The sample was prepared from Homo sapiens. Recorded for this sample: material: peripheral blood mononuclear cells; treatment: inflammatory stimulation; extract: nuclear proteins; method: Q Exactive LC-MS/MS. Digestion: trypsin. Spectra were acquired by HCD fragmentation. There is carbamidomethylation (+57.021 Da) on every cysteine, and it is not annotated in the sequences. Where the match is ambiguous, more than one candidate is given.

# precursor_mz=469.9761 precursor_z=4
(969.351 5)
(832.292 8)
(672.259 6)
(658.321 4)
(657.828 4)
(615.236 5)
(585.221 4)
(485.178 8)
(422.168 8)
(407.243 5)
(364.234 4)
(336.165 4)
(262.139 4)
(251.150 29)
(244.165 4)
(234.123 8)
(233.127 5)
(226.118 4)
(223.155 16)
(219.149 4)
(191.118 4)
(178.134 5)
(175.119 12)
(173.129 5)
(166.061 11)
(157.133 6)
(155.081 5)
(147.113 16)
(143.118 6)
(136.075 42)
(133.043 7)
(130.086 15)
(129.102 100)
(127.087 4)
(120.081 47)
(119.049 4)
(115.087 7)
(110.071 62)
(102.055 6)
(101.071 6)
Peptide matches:
- IHLGVKPYHCSYCDK, probability 0.99
Molecular formula: C83H125N23O23S2
Theoretical neutral mass: 1875.8760 Da
Error: -0.4 ppm
Explained intensity: 66%
Cleavages seen: 9 of 14
Protein match: Zinc finger protein 362 (ZNF362, Q5T0B9)
Location: 276-290
Species: Homo sapiens
Residues the ladder does not order: I1-H2, G4-K6, P7-Y8, S11-Y12
Ion assignments:
m/z 110.071: imm(H)
m/z 129.102: y1-H2O
m/z 130.086: y1-NH3
m/z 133.043: imm(C(cam))
m/z 136.075: imm(Y)
m/z 147.113: y1
m/z 223.155: a2
m/z 251.150: b2
m/z 262.139: y2
m/z 364.234: b3
m/z 422.168: y3
m/z 485.178: y7++
m/z 615.236: y9++
m/z 672.259: y5
m/z 832.292: y6
m/z 969.351: y7